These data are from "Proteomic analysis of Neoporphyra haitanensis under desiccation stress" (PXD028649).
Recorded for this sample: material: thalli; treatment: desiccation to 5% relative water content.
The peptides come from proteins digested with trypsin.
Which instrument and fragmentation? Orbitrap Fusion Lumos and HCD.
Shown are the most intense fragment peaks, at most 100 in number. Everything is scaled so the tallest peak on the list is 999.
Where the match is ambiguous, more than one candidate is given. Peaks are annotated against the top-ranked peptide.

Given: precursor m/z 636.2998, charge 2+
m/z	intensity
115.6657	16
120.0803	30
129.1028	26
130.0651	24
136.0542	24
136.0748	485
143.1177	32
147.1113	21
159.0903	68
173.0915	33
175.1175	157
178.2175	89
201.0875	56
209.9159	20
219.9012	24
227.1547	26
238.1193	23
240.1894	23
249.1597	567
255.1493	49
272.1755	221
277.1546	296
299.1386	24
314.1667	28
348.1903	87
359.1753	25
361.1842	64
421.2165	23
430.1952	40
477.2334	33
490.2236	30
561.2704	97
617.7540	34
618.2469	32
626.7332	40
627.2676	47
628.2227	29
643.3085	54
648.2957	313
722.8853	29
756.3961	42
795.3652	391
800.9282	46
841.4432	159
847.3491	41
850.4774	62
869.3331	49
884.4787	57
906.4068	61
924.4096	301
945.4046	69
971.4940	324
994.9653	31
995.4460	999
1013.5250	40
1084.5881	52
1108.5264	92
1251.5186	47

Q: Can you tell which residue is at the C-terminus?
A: Arginine, i.e. R.

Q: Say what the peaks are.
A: {"y1 +R": 175.1175, "y3 +AD": 361.1842, "y4 +E": 490.2236, "y5 +A": 561.2704, "y6 +S": 648.2957, "y7 +F": 795.3652, "y8 +E": 924.4096, "y9 +A": 995.4460, "y10 +L": 1108.5264, "b2 +YL": 277.1546, "b3 +A": 348.1903, "b4 +E": 477.2334, "y8-H2O": 906.4068, "a2": 249.1597, "int. AE-CO": 173.0915, "int. AE": 201.0875, "immonium F": 120.0803, "immonium Y": 136.0748}

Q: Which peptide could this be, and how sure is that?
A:
- YLAEFSAEADR 99%

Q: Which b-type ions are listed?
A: b2, b3 and b4.

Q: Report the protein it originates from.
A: Uncharacterized protein (I4F81_000679, A0ACC3BJY4, Pyropia yezoensis), residues 369 to 379 (other genes whose proteins hold it: 1).

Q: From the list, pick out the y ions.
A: y1, y3, y4, y5, y6, y7, y8, y9 and y10.

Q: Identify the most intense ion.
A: Peak m/z 995.4460 -> y9: the last 9 residues (AEFSAEADR), charge 1+.